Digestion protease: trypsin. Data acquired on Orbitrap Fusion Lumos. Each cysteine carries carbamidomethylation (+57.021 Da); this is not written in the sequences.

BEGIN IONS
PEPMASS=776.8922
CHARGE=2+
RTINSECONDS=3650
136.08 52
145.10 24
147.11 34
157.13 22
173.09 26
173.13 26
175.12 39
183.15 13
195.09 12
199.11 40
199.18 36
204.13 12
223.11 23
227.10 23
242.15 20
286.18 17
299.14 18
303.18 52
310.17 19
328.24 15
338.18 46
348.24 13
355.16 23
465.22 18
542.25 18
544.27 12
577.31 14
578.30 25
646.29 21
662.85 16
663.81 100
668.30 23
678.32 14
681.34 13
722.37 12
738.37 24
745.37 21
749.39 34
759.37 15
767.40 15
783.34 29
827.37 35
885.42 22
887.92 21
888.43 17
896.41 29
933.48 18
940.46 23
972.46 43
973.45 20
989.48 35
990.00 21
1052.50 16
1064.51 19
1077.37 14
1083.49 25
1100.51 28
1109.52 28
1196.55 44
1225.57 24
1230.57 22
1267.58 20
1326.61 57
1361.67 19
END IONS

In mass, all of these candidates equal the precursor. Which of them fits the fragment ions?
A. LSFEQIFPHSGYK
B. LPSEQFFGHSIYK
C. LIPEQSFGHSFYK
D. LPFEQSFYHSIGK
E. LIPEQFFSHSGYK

LIPEQSFGHSFYK, option C.

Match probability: 99%
Peaks accounted for: y1 (147.11) | y2 (310.17) | y4 (544.27) | y5 (681.34) | y6 (738.37) | y7 (885.42) | y8 (972.46) | y9 (1100.51) | y11 (1326.61) | y11++ (663.81) | y9-NH3 (1083.49) | y9-NH3++ (542.25) | a2 (199.18) | imm(Y) (136.08)